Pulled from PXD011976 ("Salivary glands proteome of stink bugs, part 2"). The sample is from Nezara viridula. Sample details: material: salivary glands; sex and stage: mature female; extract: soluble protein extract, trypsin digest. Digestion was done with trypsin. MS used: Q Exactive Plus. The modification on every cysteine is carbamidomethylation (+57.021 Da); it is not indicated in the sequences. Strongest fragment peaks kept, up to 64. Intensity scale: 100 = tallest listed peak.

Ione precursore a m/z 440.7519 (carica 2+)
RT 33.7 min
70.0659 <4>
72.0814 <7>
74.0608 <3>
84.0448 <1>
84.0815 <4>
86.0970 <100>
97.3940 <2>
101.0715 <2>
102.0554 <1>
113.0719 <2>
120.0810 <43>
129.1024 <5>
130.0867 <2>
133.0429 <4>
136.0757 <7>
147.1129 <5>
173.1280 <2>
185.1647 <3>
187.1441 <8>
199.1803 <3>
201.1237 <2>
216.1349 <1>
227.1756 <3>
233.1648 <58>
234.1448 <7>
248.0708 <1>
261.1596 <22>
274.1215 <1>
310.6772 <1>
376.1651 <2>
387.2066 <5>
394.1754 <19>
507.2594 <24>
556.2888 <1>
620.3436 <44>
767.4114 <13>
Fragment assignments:
84.0815: imm(K-17)
86.0970: imm(L/I)
120.0810: imm(F)
129.1024: y1-18
130.0867: y1-17
133.0429: imm(C(cam))
147.1129: y1
199.1803: int(IL-28)
216.1349: y2-18
227.1756: int(IL)
233.1648: a2
234.1448: y2
248.0708: int(CS)
261.1596: b2
274.1215: int(LC)
310.6772: y5(2+)
376.1651: y3-18
387.2066: int(ILC)
394.1754: y3
507.2594: y4
620.3436: y5
767.4114: y6
Possible identities: {"LFILCSK": "secure"}
Elemental formula: C41H69N9O10S | Mass error: +0.5 ppm | Intensity explained: 89% | Bonds covered: 6 of 6 | Source protein: RRM domain-containing protein (NEZAVI_LOCUS5949, A0A9P0H5C6) | Protein positions: 13-19 | Neutral mass: 879.489 Da | Order not fixed by the main ion series: none